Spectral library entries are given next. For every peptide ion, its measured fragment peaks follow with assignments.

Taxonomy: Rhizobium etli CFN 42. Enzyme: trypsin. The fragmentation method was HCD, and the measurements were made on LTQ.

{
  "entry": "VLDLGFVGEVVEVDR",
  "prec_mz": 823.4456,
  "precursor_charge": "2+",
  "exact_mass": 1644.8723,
  "masses": [110.072, 120.081, 129.111, 136.076, 159.093, 169.098, 175.120, 178.263, 185.166, 201.124, 213.161, 219.150, 227.104, 228.135, 229.119, 242.151, 272.173, 286.141, 290.147, 299.173, 304.166, 318.183, 328.188, 385.209, 387.201, 389.215, 405.214, 413.280, 417.252, 433.210, 498.295, 514.270, 518.260, 532.280, 546.293, 595.313, 617.323, 631.347, 645.364, 671.292, 672.378, 699.355, 716.394, 737.896, 845.440, 848.442, 849.445, 899.502, 902.461, 924.401, 1001.530, 1071.571, 1109.603, 1110.599, 1148.599, 1163.575, 1205.621, 1207.655, 1276.663, 1318.707, 1321.698, 1340.573, 1341.577, 1433.733],
  "heights": [10.1, 17.1, 24.5, 5.2, 4.4, 5.6, 22.0, 36.5, 22.6, 6.8, 12.7, 6.0, 4.7, 3.3, 6.5, 4.2, 20.5, 16.2, 4.9, 3.6, 4.5, 5.2, 47.6, 6.3, 4.0, 6.1, 3.9, 3.8, 4.6, 8.5, 4.6, 4.3, 7.3, 11.3, 3.4, 4.6, 9.7, 3.5, 8.6, 3.8, 5.0, 3.7, 10.4, 4.4, 10.1, 3.4, 6.1, 4.5, 100.0, 5.2, 60.9, 5.2, 3.3, 4.7, 31.1, 4.1, 83.8, 9.5, 3.5, 15.0, 3.4, 10.3, 17.9, 26.4],
  "ion": ["", "immonium F", "", "", "", "", "y1", "", "a2", "LD-CO internal", "b2", "", "", "", "LD internal", "", "", "DLG internal", "y2", "", "GFV internal", "LGF internal", "b3", "VGEV internal", "", "y3", "", "", "LGFV internal", "DLGF internal", "b5", "", "y4", "", "", "", "y5", "", "b6", "", "", "", "y6", "", "y7", "", "", "", "y8", "", "y9", "", "", "", "y10", "", "y11", "", "", "y12", "", "", "", "y13"]
}
Probability: 99%

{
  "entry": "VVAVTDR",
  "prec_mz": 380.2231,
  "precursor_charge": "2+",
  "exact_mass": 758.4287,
  "masses": [110.072, 143.119, 158.093, 171.114, 171.150, 175.120, 199.145, 201.124, 217.083, 246.158, 270.183, 273.121, 290.148, 356.158, 374.169, 391.196, 432.223, 473.239, 490.265, 504.280, 517.275, 533.271, 543.293, 544.275, 561.302, 603.349, 646.318, 660.371],
  "heights": [1.0, 5.3, 2.7, 4.8, 54.1, 22.9, 16.7, 4.3, 2.1, 1.2, 3.5, 3.6, 2.0, 1.5, 8.3, 11.0, 1.3, 1.0, 14.9, 2.0, 2.1, 3.8, 1.8, 2.3, 100.0, 1.1, 2.8, 15.4],
  "ion": ["", "VA-CO internal", "y1-NH3", "VA internal", "a2", "y1", "b2", "VT internal", "TD internal", "", "b3", "y2-NH3", "y2", "", "y3-NH3", "y3", "", "y4-NH3", "y4", "", "", "", "y5-H2O", "y5-NH3", "y5", "", "", "y6"]
}
Probability: 99%